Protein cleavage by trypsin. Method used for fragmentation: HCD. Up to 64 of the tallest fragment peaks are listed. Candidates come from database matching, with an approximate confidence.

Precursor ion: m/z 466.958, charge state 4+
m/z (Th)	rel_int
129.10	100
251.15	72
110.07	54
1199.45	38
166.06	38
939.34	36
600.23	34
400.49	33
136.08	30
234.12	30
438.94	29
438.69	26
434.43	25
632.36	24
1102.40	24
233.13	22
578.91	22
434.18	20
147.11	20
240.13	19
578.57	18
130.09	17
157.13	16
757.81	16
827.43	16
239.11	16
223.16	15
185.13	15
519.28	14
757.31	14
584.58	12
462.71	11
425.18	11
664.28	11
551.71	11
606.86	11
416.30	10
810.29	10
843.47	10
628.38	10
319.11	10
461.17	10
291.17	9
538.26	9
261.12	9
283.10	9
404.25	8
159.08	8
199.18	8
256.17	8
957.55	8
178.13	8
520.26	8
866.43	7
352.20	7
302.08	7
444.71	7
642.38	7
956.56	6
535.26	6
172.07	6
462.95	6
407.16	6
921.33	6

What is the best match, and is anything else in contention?
IHTGEKPYEC(cam)Q(deam)EC(cam)GR
P(correct): 85%

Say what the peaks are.
m/z 110.07: imm. H
m/z 136.08: imm. Y
m/z 223.16: a2
m/z 251.15: b2
m/z 352.20: b3
m/z 425.18: int(HTGE)
m/z 438.69: y14++++
m/z 438.94: y14++++ isotope
m/z 461.17: y7-H2O++
m/z 462.71: precursor-NH3++++
m/z 462.95: precursor-NH3++++ isotope
m/z 520.26: b5-H2O
m/z 538.26: b5
m/z 551.71: y8++
m/z 584.58: y14+++
m/z 600.23: y9++
m/z 664.28: y10++
m/z 757.31: y12++
m/z 757.81: y12++ isotope
m/z 810.29: y6
m/z 921.33: y7-H2O
m/z 939.34: y7
m/z 1102.40: y8
m/z 1199.45: y9